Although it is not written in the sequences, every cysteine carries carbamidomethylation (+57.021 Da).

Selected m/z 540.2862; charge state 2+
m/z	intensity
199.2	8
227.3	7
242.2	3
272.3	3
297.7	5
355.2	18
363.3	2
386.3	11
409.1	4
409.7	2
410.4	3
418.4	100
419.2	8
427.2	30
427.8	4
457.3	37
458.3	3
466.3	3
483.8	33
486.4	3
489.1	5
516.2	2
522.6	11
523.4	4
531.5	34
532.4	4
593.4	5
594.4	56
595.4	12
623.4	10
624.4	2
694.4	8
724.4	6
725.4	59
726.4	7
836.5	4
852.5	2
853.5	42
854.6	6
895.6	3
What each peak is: 199.2 (a2); 227.3 (b2); 272.3 (y2); 297.7 (y5++); 355.2 (b3); 363.3 (y6++); 386.3 (y3); 418.4 (y7-H2O++); 427.2 (y7++); 457.3 (y4); 483.8 (y8++); 486.4 (b4); 531.5 (prec-H2O++); 594.4 (y5); 595.4 (y5 13C); 623.4 (b5); 624.4 (b5 13C); 694.4 (b6); 725.4 (y6); 726.4 (y6 13C); 853.5 (y7); 854.6 (y7 13C); 895.6 (b8)
Best hit: LLQMHANSR[+10.0083] (confidence 0.99)
Explained intensity: 87%
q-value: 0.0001
Order not shown by the fragments: none

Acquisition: Biological source: Staphylococcus aureus subsp. aureus str. Newman. Enzyme used for proteolysis: trypsin. Ions fragmented via CID. MS2 resolution: low (0.5 m/z tolerance).